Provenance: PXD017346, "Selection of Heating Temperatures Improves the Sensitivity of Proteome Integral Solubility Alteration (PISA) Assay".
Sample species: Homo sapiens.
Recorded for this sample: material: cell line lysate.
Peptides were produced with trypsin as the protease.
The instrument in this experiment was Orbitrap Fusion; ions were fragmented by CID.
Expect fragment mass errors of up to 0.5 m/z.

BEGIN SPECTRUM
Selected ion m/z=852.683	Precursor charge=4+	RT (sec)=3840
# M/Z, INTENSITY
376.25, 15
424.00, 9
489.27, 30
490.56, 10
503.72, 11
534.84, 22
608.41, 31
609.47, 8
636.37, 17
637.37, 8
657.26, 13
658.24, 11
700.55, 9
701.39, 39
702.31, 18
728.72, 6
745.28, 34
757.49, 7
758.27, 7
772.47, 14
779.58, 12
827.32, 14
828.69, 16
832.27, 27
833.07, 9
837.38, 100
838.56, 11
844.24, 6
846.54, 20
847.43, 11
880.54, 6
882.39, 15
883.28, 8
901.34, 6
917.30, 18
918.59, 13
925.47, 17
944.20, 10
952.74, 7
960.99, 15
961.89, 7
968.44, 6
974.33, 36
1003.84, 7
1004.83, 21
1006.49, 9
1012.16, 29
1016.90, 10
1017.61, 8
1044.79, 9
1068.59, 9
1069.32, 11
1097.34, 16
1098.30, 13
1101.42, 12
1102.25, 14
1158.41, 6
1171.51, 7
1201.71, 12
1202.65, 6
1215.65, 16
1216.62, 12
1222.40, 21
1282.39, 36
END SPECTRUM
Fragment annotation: y1 = 376.25 | y2 = 489.27 | y3 = 636.37 | y5 = 846.54 | y6 = 1006.49 | y6²⁺ = 503.72 | y12²⁺ = 837.38 | y15²⁺ = 1003.84 | y16²⁺ = 1097.34 | b4 = 657.26 | b6 = 882.39 | b7 = 1068.59 | b8 = 1215.65 | b8²⁺ = 608.41 | b9²⁺ = 701.39 | b18²⁺ = 1201.71 | y13²⁺ or b13²⁺ = 917.30 | y3 M+1 = 637.37 | y5 M+1 = 847.43 | b6 M+1 = 883.28 | b8 M+1 = 1216.62
Candidate: [TMT6plex]-AENLPQWFWSSC[Carbamidomethyl]PQAQNQC[Carbamidomethyl]PLFLK[TMT6plex] (0.99)
Formula: C150[13C]8H233N37[15N]2O41S2
Monoisotopic mass: 3406.6997 Da
Bond coverage: 11 of 23
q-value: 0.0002
Organism: Homo sapiens
Neutral mass: 3406.703 Da
Order not shown by the fragments: A1-L4, P5-Q6, S10-C12, P13-Q18, P20-L21